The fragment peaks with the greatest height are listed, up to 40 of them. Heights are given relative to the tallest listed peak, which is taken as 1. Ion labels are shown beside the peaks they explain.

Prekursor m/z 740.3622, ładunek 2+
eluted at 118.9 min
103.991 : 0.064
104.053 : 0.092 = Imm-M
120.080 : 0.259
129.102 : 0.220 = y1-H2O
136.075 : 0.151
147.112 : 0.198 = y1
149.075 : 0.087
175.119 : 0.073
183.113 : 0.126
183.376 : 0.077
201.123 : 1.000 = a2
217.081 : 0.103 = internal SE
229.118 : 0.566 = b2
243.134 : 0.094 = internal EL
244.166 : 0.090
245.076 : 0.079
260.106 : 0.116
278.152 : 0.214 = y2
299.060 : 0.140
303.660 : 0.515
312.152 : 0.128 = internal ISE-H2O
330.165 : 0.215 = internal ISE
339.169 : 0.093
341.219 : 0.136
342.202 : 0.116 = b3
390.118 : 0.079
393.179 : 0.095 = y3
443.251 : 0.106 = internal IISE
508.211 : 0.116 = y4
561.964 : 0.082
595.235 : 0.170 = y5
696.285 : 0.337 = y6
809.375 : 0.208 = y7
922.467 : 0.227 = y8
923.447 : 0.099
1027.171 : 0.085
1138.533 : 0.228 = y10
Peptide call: DIISELLTSDDMK
Confidence: firm, 99%
Lower-ranked matches: none close
Share of listed intensity explained: 65%; Backbone bonds with an ion: 10 of 12; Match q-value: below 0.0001; From protein: FAST kinase domain-containing protein 2, mitochondrial (FASTKD2, Q9NYY8); Position in protein: 523-535; Protein's organism: Homo sapiens; Order not fixed by the main ion series: D1-I2, S4-E5

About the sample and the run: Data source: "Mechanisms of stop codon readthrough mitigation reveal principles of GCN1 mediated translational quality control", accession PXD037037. The study covers Caenorhabditis elegans and Homo sapiens. Enzymatic digestion was performed using trypsin. MS2 spectra: HCD, acquired on Q Exactive HF.